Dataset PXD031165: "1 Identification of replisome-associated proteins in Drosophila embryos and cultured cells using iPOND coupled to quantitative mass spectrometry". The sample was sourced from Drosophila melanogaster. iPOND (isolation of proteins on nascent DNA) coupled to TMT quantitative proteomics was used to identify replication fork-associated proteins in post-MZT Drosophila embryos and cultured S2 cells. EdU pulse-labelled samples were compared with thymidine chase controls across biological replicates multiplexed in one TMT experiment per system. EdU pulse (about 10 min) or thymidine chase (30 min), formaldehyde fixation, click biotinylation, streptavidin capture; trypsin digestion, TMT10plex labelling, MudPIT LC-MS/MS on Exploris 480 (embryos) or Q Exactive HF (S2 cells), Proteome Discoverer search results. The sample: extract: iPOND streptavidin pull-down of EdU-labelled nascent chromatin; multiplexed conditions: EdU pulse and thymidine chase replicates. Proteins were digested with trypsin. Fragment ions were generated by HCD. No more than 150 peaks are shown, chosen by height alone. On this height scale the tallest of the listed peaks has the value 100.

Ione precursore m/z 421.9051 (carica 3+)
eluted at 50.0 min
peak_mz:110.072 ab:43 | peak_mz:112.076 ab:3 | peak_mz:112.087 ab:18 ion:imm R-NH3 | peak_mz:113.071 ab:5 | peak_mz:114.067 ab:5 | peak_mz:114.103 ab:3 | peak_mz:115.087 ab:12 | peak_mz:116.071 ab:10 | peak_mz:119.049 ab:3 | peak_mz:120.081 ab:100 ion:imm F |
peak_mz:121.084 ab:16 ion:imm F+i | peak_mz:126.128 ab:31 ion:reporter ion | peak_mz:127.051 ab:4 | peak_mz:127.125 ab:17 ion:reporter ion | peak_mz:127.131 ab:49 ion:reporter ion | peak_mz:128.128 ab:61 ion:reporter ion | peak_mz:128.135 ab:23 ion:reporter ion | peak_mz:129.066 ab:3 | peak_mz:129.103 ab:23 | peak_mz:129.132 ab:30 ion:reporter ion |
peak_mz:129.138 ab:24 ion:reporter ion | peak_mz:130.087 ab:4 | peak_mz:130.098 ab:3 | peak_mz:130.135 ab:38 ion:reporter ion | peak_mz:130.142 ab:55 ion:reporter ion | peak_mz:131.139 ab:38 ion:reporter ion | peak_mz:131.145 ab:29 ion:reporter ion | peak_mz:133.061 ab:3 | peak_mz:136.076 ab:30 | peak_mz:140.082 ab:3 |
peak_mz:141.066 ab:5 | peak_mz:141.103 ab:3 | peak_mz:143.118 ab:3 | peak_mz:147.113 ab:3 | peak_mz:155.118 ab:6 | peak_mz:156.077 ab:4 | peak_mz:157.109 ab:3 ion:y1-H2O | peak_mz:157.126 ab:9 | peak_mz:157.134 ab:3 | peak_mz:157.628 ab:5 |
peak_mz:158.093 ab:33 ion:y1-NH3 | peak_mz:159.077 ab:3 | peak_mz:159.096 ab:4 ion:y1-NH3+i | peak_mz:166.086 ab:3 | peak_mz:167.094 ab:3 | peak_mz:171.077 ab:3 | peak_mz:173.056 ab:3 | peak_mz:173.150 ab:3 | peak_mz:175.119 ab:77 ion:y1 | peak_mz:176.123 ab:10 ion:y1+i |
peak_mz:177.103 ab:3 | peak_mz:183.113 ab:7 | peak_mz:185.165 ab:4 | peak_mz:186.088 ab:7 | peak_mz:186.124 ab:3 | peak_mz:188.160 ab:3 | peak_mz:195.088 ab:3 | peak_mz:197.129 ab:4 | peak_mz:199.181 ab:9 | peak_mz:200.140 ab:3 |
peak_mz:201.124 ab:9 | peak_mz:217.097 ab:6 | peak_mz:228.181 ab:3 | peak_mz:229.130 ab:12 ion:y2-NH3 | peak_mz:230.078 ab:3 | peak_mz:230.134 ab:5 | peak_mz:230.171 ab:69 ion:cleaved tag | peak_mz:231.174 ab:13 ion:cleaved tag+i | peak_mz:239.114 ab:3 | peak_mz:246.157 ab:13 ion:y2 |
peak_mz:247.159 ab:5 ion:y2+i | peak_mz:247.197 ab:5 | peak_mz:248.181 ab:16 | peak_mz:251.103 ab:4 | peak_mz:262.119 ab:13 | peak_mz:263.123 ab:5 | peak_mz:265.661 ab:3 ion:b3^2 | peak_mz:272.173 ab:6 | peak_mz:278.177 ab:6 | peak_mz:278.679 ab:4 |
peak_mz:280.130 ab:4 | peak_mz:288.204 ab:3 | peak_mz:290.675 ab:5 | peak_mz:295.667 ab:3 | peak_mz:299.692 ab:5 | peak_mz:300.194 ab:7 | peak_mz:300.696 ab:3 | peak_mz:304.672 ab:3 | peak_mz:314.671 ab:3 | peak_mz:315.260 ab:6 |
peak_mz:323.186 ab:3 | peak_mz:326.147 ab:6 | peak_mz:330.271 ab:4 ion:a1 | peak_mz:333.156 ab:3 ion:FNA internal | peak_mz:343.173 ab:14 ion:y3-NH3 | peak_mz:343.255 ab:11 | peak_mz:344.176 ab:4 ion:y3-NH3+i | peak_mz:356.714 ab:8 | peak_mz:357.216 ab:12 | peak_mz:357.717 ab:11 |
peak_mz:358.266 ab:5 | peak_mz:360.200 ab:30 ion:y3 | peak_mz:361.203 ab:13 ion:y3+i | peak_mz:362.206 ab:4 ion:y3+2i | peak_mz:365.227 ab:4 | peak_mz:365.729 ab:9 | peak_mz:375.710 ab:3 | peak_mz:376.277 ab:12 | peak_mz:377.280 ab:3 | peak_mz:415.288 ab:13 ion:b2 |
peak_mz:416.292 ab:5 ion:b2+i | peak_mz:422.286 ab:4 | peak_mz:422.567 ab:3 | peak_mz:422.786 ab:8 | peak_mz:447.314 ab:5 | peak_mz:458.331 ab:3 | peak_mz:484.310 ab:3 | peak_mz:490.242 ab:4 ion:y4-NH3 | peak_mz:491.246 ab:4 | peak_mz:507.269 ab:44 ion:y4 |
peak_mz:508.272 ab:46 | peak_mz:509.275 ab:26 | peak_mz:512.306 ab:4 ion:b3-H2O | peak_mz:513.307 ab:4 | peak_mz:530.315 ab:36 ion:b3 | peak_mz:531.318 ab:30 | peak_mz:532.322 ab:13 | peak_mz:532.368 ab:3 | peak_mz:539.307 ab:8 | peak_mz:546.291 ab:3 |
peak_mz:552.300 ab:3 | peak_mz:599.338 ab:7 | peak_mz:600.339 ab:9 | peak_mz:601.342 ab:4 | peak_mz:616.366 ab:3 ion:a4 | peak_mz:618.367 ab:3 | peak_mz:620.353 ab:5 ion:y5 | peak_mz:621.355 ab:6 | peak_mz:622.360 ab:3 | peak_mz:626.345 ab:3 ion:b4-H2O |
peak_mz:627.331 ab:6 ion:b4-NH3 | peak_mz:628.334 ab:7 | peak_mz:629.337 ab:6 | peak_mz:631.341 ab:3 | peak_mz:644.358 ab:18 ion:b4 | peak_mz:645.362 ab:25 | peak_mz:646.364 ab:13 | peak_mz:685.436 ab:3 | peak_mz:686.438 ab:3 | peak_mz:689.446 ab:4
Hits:
1. K(tmt)GDNIFNAR (very likely, 95%)
PTMs: a TMT 6/10/11-plex tag on K1
Formula: C52[13C]4H91N16[15N]O16
Mass error: +0.0 ppm
Explained intensity: 57%
Cleavages seen: 7 of 8
From protein: Elongation factor G, mitochondrial (mEFG1, Q9VM33)
Residues: 374-382